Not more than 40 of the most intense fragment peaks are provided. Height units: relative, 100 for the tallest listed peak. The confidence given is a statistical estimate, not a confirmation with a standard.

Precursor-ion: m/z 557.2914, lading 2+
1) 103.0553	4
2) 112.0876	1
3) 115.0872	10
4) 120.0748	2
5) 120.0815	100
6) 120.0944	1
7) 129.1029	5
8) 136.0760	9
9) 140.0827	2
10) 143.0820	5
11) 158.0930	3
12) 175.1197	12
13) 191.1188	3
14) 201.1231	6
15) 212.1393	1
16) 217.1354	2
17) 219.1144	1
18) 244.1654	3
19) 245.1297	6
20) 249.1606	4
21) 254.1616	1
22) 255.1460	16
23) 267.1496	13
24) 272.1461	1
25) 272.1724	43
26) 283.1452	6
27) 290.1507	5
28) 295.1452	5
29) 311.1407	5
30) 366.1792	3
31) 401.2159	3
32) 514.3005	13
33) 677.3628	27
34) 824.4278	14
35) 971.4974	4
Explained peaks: 175.1197 y1 +R | 272.1724 y2 +P | 401.2159 y3 +E | 514.3005 y4 +L | 677.3628 y5 +Y | 824.4278 y6 +F | 971.4974 y7 +F | 143.0820 b2 +AA | 290.1507 b3 +F | 158.0930 y1-NH3 | 254.1616 y2-H2O | 255.1460 y2-NH3 | 115.0872 a2 | 191.1188 internal-AF-CO | 219.1144 internal-AF | 267.1496 internal-FF-CO | 283.1452 internal-FY-CO | 295.1452 internal-FF | 311.1407 internal-FY | 366.1792 internal-AFF | 112.0876 Imm-R-NH3 | 120.0815 Imm-F | 136.0760 Imm-Y
Best candidate: AAFFYLEPR
Probability: 99%
Other contenders: none
Modifications: none; Molecular formula: C55H76N12O13; Precursor mass error: +2.5 ppm; Bond coverage: 7 of 8; Peptide ends: one end was not made by the enzyme; Order not fixed by the main ion series: none

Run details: Digest: trypsin. The instrument in this experiment was Q Exactive; ions were fragmented by HCD.